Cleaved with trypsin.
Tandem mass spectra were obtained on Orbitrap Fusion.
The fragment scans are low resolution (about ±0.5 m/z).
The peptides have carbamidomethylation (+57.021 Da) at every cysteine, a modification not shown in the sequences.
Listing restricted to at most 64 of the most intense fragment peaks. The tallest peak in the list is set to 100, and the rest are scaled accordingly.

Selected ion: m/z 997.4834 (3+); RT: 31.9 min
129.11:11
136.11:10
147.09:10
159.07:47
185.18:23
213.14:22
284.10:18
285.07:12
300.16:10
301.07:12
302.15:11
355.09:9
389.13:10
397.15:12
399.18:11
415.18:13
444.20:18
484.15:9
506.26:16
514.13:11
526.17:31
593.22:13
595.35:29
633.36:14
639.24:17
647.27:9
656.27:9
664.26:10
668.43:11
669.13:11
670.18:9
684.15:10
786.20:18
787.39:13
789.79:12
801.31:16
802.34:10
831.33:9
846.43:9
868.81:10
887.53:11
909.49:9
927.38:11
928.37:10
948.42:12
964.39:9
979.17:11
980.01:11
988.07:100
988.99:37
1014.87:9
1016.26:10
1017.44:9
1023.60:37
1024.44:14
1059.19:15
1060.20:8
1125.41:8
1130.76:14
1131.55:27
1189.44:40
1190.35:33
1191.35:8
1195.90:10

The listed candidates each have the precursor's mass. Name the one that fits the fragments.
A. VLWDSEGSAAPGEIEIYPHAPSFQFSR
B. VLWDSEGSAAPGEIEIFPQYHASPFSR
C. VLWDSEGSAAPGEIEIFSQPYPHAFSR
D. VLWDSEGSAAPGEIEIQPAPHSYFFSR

Answer: B

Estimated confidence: firm
Fragment annotation: 506.26 y4 | 593.22 y5 | 664.26 y6 | 801.31 y7 | 964.39 y8 | 1189.44 y10 | 595.35 y10^2 | 789.79 y13^2 | 846.43 y14^2 | 988.07 y17^2 | 1023.60 y18^2 | 1059.19 y19^2 | 1131.55 y21^2 | 213.14 b2 | 399.18 b3 | 514.13 b4 | 647.27 y6-NH3 | 927.38 b9-H2O | 185.18 a2 | 136.11 Y immonium | 159.07 W immonium | 802.34 y7 M+1 | 1190.35 y10 M+1